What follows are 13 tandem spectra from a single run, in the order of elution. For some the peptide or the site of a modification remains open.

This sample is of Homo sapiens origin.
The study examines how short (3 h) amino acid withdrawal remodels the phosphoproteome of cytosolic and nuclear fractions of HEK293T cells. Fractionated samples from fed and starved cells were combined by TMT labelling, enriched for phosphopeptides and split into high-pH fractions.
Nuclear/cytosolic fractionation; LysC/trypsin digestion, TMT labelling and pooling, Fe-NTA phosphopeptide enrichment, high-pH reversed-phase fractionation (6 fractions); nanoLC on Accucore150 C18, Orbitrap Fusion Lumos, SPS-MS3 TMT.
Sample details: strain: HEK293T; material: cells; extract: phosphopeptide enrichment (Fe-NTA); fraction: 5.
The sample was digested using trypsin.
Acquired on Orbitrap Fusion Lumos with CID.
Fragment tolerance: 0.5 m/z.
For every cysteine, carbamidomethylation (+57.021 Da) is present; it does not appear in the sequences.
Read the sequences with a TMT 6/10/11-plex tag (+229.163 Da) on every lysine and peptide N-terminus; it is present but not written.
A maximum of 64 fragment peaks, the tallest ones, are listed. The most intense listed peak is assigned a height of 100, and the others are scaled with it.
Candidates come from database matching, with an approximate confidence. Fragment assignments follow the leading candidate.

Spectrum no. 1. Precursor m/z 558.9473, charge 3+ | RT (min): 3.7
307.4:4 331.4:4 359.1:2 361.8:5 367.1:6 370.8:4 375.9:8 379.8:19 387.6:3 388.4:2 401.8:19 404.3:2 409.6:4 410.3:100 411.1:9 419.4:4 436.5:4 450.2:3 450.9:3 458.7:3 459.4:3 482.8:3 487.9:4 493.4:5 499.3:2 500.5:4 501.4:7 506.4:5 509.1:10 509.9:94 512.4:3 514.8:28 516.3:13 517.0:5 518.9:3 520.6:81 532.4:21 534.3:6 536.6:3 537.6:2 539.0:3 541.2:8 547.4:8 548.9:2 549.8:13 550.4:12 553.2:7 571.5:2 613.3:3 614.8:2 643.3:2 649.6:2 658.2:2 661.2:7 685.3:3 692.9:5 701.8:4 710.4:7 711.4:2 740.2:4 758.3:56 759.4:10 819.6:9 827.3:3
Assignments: y7 = 758.3, y7 2+ = 379.8, b2 = 499.3, b3 = 613.3, b5-H3PO4 = 819.6, b6-H3PO4 2+ = 458.7, b8-H3PO4 2+ = 571.5, b9-H3PO4 2+ = 614.8, b5-H3PO4 2+ or b9-H3PO4 3+ = 410.3, y7 13C = 759.4
Best hit: RLNHS(ph)PPQSSSR, very high, 99%
PTMs: phosphorylation on S5 | Precursor mass error: -0.1 ppm

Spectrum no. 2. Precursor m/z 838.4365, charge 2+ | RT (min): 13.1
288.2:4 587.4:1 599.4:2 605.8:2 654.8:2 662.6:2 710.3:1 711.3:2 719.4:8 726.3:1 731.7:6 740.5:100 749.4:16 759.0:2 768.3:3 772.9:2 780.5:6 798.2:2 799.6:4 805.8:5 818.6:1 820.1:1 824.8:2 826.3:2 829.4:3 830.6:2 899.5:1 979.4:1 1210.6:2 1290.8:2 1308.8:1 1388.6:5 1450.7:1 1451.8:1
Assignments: y2 = 288.2, b7 = 1388.6, y6-NH3 = 749.4, b4-H3PO4 = 979.4, b7-H3PO4 = 1290.8, precursor-H2O 2+ = 829.4
Best hit: KS(ph)RS(ph)PVDLR, high, 90%
PTMs: phosphorylation on S2 and phosphorylation on S4 | Precursor mass error: -2.4 ppm

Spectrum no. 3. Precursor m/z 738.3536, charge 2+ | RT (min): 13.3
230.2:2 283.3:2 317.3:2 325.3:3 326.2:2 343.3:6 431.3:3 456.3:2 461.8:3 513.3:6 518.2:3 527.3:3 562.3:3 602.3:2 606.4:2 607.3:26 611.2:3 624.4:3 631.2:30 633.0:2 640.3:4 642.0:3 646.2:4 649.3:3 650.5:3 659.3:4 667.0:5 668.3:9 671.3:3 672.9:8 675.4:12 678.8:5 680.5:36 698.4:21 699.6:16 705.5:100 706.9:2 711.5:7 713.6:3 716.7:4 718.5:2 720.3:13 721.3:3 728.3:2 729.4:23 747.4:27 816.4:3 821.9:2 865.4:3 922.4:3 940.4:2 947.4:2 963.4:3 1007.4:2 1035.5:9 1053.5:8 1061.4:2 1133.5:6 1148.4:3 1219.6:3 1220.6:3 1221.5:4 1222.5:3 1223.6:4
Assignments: y3 = 343.3, y4 = 456.3, y5 = 513.3, y6 = 650.5, y7 = 747.4, b1 = 317.3, b2 = 431.3, b3 = 562.3, b6 = 963.4, b8 = 1133.5, y3-H2O = 325.3, y8-H3PO4 = 816.4, b4-H3PO4 = 631.2, b5-H3PO4 = 728.3, b6-H3PO4 = 865.4, b7-H3PO4 = 922.4, b7-H3PO4 2+ = 461.8, b8-H3PO4 = 1035.5, b8-H3PO4 2+ = 518.2, b10-H3PO4 2+ = 602.3
Best hit: SNMS(ph)PHGLPAR, very high, 99%
PTMs: phosphorylation on S4 | Precursor mass error: -1.9 ppm

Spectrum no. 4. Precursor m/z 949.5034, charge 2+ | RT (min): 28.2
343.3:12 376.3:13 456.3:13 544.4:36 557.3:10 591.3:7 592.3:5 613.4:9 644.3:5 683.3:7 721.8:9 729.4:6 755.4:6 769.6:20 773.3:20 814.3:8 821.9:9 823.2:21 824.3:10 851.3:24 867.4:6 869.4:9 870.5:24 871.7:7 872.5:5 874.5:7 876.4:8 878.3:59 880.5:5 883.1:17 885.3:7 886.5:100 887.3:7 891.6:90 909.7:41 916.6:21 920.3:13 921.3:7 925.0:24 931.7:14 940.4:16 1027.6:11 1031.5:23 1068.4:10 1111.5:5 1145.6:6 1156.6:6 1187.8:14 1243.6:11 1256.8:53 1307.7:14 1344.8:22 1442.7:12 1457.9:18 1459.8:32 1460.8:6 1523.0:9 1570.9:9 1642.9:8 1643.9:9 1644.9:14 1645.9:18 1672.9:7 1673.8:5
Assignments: y1 = 376.3, y3 = 544.4, y5 = 867.4, y10 = 1442.7, y10 2+ = 721.8, b1 = 343.3, b2 = 456.3, b3 = 557.3, b4 = 644.3, b5 = 773.3, b7 = 1031.5, b8 = 1187.8, y4-H3PO4 = 613.4, y7-H3PO4 = 1027.6, y8-H3PO4 = 1156.6, y9-H3PO4 = 1243.6, y10-H3PO4 = 1344.8, y11-H3PO4 = 1457.9, y11-H3PO4 2+ = 729.4, b5-H2O = 755.4, b9-H3PO4 = 1256.8, a6 = 874.5, y5-H3PO4 or y11-H2O 2+ = 769.6, precursor-H2O 2+ = 940.4
Best hit: LITSEEERS(ph)PAK, very high, 99%
PTMs: phosphorylation on S9 | Precursor mass error: -2.2 ppm

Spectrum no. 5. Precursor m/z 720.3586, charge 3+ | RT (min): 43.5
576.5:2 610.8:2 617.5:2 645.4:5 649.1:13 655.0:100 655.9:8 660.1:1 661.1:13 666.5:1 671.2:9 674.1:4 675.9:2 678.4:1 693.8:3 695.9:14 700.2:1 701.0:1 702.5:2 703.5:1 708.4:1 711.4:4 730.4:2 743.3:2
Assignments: b5-H3PO4 = 743.3
Best hit: LS(ph)EDSS(ph)RHQLLQK, low, 50% / LSEDS(ph)S(ph)RHQLLQK, very low, 35% / LS(ph)EDS(ph)SRHQLLQK, very low, 5%

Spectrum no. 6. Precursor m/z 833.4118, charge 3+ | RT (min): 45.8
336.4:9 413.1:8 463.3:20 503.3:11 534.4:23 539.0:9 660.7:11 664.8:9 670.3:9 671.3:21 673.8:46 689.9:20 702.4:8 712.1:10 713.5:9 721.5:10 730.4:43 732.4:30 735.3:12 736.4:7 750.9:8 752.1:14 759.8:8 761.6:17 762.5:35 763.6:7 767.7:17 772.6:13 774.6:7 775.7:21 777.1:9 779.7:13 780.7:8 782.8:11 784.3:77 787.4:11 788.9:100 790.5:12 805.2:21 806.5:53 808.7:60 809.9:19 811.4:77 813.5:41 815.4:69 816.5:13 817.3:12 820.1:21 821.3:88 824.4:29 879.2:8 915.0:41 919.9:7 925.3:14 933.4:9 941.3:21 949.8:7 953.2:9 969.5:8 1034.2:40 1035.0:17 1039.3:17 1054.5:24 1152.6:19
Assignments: y2 = 463.3, y3 = 534.4, y4 = 671.3, y4 2+ = 336.4, y5 = 772.6, y11 2+ = 673.8, y12 2+ = 730.4, b5 = 811.4, b7 = 1039.3, b8 = 1152.6, b13 2+ = 813.5, b5-H3PO4 = 713.5, b8-H3PO4 = 1054.5, b14-H3PO4 2+ = 815.4, b17-H3PO4 2+ = 969.5
Best hit: VNS(ph)NSLDLPSSSDTTHASK, low, 50% / VNSNS(ph)LDLPSSSDTTHASK, low, 40%

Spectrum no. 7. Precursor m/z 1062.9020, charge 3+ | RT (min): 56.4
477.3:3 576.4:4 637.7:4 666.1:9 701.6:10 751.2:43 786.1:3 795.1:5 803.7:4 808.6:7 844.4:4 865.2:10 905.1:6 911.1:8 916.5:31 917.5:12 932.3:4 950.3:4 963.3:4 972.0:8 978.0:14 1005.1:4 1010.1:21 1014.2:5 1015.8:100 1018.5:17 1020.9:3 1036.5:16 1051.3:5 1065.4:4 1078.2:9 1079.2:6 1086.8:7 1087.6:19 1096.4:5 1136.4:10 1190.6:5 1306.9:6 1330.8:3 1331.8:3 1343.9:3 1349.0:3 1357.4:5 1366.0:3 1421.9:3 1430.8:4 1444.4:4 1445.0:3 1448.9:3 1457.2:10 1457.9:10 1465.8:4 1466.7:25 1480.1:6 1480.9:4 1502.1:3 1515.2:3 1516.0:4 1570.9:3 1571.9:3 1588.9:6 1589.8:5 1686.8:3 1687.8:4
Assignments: y2 = 477.3, y3 = 576.4, y6 = 916.5, y8 = 1330.8, y8 2+ = 666.1, y9 2+ = 701.6, y10 2+ = 751.2, y11 2+ = 808.6, y12 2+ = 865.2, b6 = 1190.6, b10 = 1686.8, b14 2+ = 1136.4, y14-H3PO4 2+ = 950.3, y19-H3PO4 2+ = 1366.0, b10-H3PO4 = 1588.9, b10-H3PO4 2+ = 795.1, b11-H3PO4 = 1687.8, b14-H3PO4 2+ = 1087.6, b18-H3PO4 2+ = 1306.9, b19-H3PO4 2+ = 1357.4, y6 13C = 917.5, y8 13C = 1331.8, b10-H3PO4 13C = 1589.8
Best hit: ESKEEETS(ph)IDVAGKPNEVTK, moderate, 65% / ESKEEET(ph)SIDVAGKPNEVTK, very low, 30%

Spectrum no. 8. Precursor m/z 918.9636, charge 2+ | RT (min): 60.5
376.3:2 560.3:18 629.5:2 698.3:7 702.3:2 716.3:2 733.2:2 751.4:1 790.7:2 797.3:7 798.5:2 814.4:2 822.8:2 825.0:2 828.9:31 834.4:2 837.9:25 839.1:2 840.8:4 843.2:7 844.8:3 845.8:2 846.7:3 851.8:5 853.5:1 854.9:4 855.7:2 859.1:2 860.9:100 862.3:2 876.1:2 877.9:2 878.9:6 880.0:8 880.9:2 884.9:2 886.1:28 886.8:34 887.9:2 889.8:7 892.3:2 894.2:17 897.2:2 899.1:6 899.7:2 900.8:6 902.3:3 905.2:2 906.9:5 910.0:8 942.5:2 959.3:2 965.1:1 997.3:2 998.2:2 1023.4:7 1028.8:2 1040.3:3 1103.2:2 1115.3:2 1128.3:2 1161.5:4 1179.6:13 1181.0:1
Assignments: y1 = 376.3, y3 = 560.3, y5-H3PO4 = 716.3, y7-H3PO4 = 942.5, b6-H2O = 892.3, b9-H3PO4 = 1179.6
Best hit: AAM(ox)YDIISS(ph)PSK, moderate, 75% / AAM(ox)YDIIS(ph)SPSK, very low, 15%

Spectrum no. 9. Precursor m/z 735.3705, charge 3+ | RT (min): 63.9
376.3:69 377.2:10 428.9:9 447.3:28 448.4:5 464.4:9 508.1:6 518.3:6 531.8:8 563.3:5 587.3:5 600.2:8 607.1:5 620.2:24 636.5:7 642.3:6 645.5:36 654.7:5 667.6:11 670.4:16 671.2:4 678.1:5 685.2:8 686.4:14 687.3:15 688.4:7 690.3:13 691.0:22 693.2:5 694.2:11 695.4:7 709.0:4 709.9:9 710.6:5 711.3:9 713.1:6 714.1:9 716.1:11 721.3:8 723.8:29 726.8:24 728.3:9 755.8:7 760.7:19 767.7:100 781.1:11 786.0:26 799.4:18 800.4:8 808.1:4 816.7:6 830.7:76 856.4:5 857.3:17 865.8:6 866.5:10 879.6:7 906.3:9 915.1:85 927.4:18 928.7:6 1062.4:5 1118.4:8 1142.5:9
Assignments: y1 = 376.3, y2 = 447.3, y3 = 518.3, y4 = 685.2, y7 = 1062.4, y7 2+ = 531.8, b4 = 600.2, b5 = 728.3, b6 = 799.4, b7 = 856.4, b8 = 927.4, b8 2+ = 464.4, b10 = 1142.5, b11 2+ = 645.5, b12 2+ = 709.9, b13 2+ = 760.7, b16 2+ = 915.1, y4-H3PO4 = 587.3, b5-NH3 = 711.3, b15-H3PO4 2+ = 830.7, y1 13C = 377.2, y2 13C = 448.4, b6 13C = 800.4
Best hit: ADALQAGASQFETS(ph)AAK, high, 90% / ADALQAGASQFET(ph)SAAK, very low, 10%
PTMs: phosphorylation on S14 | Precursor mass error: -1.4 ppm

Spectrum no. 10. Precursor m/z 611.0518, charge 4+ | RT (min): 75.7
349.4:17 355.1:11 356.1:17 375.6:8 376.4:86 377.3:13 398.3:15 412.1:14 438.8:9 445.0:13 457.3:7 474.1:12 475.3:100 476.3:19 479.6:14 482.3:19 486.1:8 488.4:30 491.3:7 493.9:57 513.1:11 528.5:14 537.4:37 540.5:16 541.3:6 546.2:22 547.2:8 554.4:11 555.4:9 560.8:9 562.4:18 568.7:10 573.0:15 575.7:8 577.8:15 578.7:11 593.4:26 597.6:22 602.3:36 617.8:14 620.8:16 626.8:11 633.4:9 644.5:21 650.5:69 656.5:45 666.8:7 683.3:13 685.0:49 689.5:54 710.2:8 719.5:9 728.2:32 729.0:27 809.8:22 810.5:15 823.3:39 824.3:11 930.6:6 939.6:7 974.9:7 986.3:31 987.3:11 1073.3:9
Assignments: y1 = 376.4, y2 = 475.3, y3 = 546.2, y4 = 633.4, y11 2+ = 685.0, y12 2+ = 728.2, y13 2+ = 809.8, b4 = 710.2, b5 = 823.3, b6 = 986.3, b7 = 1073.3, y2-H2O = 457.3, b16-H2O 2+ = 974.9, y1 13C = 377.3, y2 13C = 476.3, y3 13C = 547.2, b5 13C = 824.3, b6 13C = 987.3
Best hit: ESS(ph)PLYSPTFSDSTSAVK, moderate, 70% / ES(ph)SPLYSPTFSDSTSAVK, very low, 20%

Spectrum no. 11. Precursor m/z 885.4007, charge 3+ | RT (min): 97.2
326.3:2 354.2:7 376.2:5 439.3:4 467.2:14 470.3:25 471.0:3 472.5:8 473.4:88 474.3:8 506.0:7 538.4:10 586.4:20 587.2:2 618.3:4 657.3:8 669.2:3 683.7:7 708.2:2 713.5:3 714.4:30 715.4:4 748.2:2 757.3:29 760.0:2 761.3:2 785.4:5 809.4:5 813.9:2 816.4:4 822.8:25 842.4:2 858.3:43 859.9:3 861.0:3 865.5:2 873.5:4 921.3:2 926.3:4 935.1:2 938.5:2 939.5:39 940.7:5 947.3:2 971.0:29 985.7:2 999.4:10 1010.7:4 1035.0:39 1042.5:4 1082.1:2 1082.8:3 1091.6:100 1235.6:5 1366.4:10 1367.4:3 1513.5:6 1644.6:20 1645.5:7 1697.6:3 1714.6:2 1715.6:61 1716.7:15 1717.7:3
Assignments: y1 = 376.2, y2 = 473.4, y3 = 586.4, y4 = 657.3, y5 = 714.4, y6 = 785.4, y7 = 842.4, y8 = 939.5, y8 2+ = 470.3, y9 = 1010.7, y9 2+ = 506.0, b8 = 1235.6, b9 = 1366.4, b10 = 1513.5, b10 2+ = 757.3, b11 = 1644.6, b11 2+ = 822.8, b12 = 1715.6, b12 2+ = 858.3, b15 2+ = 971.0, b16 2+ = 999.4, b17 2+ = 1035.0, b18 2+ = 1091.6, b10-H3PO4 2+ = 708.2, b11-H2O 2+ = 813.9, b12-H3PO4 2+ = 809.4, b13-H3PO4 = 1714.6, b14-H2O 2+ = 926.3, b18-H3PO4 2+ = 1042.5, y2 13C = 474.3, y3 13C = 587.2, y5 13C = 715.4, b9 13C = 1367.4, b11 13C = 1645.5, b12 13C = 1716.7
Best hit: DNDSES(ph)DYMFMAPGAGAIPK, low, 50% / DNDS(ph)ESDYMFMAPGAGAIPK, low, 45%

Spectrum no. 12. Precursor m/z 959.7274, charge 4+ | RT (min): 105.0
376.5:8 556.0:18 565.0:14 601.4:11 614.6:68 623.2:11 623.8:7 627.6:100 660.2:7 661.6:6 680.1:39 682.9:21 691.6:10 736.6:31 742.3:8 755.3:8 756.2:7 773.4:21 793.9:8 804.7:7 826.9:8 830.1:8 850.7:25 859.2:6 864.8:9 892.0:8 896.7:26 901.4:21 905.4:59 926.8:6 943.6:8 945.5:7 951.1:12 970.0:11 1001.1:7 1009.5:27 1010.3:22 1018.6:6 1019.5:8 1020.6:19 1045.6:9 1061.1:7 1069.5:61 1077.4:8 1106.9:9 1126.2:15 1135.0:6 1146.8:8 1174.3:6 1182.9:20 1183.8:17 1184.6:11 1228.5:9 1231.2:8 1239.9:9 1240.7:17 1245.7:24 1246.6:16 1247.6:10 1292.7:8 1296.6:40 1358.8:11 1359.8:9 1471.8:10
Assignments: y1 = 376.5, y4 = 742.3, y10 2+ = 691.6, y15 2+ = 1018.6, y18 2+ = 1182.9, y19 2+ = 1239.9, y19 3+ = 826.9, b4 = 660.2, b5 = 773.4, b8 = 1045.6, b9 = 1146.8, b10 = 1245.7, b11 = 1358.8, b12 = 1471.8, b12 2+ = 736.6, b14 2+ = 850.7, b15 2+ = 901.4, b18 2+ = 1106.9, y14-H3PO4 2+ = 905.4, y15-H2O 2+ = 1009.5, b5-H2O = 755.3, y3 or y9 2+ = 627.6, b10-NH3 or b20 2+ = 1228.5, b10 13C = 1246.6, b11 13C = 1359.8
Best hit: IETSIGQSTVIIDLTEDS(ph)NEQPDSLVDHNK, low, 60% / IETSIGQSTVIIDLTEDSNEQPDS(ph)LVDHNK, very low, 30% / IETSIGQSTVIIDLT(ph)EDSNEQPDSLVDHNK, very low, 10%

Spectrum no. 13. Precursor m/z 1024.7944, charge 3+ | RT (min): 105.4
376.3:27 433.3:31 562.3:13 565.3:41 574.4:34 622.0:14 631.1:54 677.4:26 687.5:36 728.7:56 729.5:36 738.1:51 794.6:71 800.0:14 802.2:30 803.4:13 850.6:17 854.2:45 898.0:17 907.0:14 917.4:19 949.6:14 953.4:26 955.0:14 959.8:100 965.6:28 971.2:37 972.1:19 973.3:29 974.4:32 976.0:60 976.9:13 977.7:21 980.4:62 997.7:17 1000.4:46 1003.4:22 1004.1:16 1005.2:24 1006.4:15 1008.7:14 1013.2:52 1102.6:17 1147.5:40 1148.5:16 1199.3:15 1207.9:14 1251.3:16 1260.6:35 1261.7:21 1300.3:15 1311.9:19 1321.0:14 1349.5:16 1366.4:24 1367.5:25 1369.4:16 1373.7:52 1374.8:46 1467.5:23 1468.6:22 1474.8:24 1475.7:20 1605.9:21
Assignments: y1 = 376.3, y2 = 433.3, y3 = 562.3, y4 = 677.4, y6 = 973.3, y9 = 1366.4, y10 = 1467.5, y11 2+ = 800.0, y12 2+ = 850.6, y13 2+ = 907.0, b7 = 917.4, b9 = 1147.5, b9 2+ = 574.4, b10 = 1260.6, b11 = 1373.7, b11 2+ = 687.5, b12 = 1474.8, b12 2+ = 738.1, b13 = 1605.9, b14 2+ = 854.2, y13-H2O 2+ = 898.0, b13-H2O 2+ = 794.6, b22-H3PO4 2+ = 1300.3, y9-NH3 or b22 2+ = 1349.5, b9 13C = 1148.5, b10 13C = 1261.7, y9 13C = 1367.5, b11 13C = 1374.8, y10 13C = 1468.6, b12 13C = 1475.7
Best hit: VSSDALDTELLTMTDMM(ox)S(ph)EDEGK, moderate, 70% / VSSDALDTELLTMTDM(ox)MS(ph)EDEGK, very low, 25%